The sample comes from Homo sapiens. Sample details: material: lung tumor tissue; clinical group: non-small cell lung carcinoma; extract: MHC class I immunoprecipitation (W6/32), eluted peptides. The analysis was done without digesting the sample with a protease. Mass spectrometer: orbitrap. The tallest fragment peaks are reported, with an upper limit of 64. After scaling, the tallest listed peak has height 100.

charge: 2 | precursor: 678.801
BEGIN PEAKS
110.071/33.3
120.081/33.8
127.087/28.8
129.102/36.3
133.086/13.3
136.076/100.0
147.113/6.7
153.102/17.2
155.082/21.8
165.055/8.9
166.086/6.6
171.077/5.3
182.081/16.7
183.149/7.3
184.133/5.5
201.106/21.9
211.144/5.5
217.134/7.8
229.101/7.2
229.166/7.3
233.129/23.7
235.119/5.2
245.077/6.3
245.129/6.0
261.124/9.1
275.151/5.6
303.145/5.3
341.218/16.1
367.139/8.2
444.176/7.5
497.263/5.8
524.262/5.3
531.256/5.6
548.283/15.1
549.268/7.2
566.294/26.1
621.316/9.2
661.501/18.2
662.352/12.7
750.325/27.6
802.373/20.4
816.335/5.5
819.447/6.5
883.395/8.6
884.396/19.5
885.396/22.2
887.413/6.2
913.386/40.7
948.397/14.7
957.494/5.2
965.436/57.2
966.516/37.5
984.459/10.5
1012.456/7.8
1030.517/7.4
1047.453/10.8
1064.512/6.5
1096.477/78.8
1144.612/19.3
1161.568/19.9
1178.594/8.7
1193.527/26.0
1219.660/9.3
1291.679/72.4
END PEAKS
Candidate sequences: {"YPMYSRDYVY": 0.99}
Calculated mass: 1355.5856 Da
Explained intensity: 37%
Protein match: StAR-related lipid transfer protein 7, mitochondrial (STARD7, Q9NQZ5)
Species: Homo sapiens
Interpreted peaks:
136.08: Imm-Y
182.08: y1+
233.13: a2+
261.12: b2+
750.33: int PMYSRD
802.37: y6+
885.40: a7+
913.39: b7+
965.44: y7+
1096.48: y8+
1193.53: y9+